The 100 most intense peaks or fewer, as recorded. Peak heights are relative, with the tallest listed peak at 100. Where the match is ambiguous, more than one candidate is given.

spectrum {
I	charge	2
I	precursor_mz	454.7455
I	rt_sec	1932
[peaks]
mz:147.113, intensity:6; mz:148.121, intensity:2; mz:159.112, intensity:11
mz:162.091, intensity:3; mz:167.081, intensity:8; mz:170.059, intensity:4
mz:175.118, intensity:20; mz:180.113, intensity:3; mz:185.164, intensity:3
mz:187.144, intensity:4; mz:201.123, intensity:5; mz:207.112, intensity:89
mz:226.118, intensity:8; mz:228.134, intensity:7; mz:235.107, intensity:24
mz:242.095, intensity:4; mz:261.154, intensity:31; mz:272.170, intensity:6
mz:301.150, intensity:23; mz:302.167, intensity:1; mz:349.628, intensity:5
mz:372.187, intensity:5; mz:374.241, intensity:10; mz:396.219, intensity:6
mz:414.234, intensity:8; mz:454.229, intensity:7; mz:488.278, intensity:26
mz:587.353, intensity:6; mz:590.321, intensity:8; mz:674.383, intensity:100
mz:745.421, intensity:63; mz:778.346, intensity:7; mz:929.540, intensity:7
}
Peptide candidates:
- YASVNLNK	99%
PTMs: none | Chemical formula: C40H65N11O13 | Share of listed intensity explained: 76% | Bond coverage: 7 of 7 | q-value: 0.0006 | Neutral mass: 907.476 Da | Order taken from the database: none
Fragment assignments: 147.113 -> y1; 207.112 -> a2; 228.134 -> int NL; 235.107 -> b2; 261.154 -> y2; 301.150 -> int SVN; 372.187 -> int ASVN; 374.241 -> y3; 414.234 -> int SVNL; 488.278 -> y4; 587.353 -> y5; 674.383 -> y6; 745.421 -> y7

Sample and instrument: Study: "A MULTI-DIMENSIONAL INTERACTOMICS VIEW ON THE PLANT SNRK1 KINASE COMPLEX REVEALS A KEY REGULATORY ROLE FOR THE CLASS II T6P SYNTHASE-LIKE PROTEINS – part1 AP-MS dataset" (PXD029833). Sample organism: Arabidopsis thaliana. The study maps the protein interaction landscape of the plant SnRK1 kinase complex in Arabidopsis. This part holds affinity purification–mass spectrometry runs of GSrhino-tagged SnRK1 subunits and interactors, expressed in cell cultures or seedlings, with some experiments using DSP cross-linking or digitonin. Cleaved with trypsin.